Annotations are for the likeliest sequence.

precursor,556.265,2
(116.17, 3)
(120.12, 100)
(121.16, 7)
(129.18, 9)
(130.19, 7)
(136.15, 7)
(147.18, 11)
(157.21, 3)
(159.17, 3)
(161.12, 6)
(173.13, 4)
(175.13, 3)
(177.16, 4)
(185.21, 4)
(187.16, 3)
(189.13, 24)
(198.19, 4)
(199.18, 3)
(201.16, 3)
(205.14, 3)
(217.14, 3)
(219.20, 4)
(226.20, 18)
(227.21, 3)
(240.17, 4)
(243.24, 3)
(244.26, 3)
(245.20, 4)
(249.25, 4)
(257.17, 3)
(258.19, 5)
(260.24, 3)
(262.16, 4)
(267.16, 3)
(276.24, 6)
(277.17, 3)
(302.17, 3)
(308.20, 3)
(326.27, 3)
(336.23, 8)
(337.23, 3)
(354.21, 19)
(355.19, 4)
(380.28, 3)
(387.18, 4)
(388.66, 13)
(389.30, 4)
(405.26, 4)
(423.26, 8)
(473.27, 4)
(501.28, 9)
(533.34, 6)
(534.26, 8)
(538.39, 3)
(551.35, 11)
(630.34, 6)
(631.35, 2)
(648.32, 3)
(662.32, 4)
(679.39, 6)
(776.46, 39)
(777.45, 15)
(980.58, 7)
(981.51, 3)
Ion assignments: 147.18 is y1 +K, 276.24 is y2 +E, 423.26 is y3 +F, 551.35 is y4 +Q, 679.39 is y5 +Q, 776.46 is y6 +P, 388.66 is y6 2+, 980.58 is y8 +GF, 189.13 is b2 +MG, 336.23 is b3 +F, 129.18 is y1-H2O, 258.19 is y2-H2O, 534.26 is y4-NH3, 161.12 is a2, 308.20 is a3, 120.12 is Imm-F, 777.45 is y6 isotope, 981.51 is y8 isotope
Peptide candidates:
- MGFPQQFEK - high
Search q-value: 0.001
Protein match: Sterol carrier protein 2 (408904, A0A7M7H2V0)
Residues: 397-405
Protein's organism: Apis mellifera
Observed mass: 1110.515 Da
Order not shown by the fragments: none

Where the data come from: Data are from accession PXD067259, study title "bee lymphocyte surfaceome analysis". Species of origin: Apis mellifera. Experimental condition: material: hemocytes; extract: cell-surface tryptic shaving peptides. Protein cleavage by trypsin. Peptides were fragmented with HCD and the spectra were recorded on Orbitrap Exploris 240. Fragments were measured at unit resolution, so match them within 0.5 m/z.